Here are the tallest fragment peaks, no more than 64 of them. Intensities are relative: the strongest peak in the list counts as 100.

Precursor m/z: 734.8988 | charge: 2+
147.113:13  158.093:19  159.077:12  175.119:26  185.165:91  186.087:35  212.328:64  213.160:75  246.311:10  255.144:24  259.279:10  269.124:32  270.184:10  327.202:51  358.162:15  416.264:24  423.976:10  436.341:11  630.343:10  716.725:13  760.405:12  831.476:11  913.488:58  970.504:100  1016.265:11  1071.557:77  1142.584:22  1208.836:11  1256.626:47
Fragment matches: 175.119: y1 +R | 416.264: y3 +QL | 913.488: y7 | 970.504: y8 +G | 1071.557: y9 +T | 1142.584: y10 +A | 1256.626: y11 +N | 213.160: b2 +IV | 327.202: b3 +N | 158.093: y1-NH3 | 185.165: a2 | 159.077: internal TG | 186.087: internal NA
First choice: IVNATGPWVDQLR, 99%
Mods: none
Mass error: -0.2 ppm
Explained intensity: 71%
Cleavages seen: 7 of 12
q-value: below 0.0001
Source protein: Aerobic glycerol-3-phosphate dehydrogenase (glpD, P18158)
Taxon: Bacillus subtilis
Precursor neutral mass: 1467.783 Da

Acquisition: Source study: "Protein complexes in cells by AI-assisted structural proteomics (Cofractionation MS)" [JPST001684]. The sample material stems from Bacillus subtilis subsp. subtilis str. 168. Sample conditions: strain: 168. Protease: trypsin. The instrument was Q Exactive.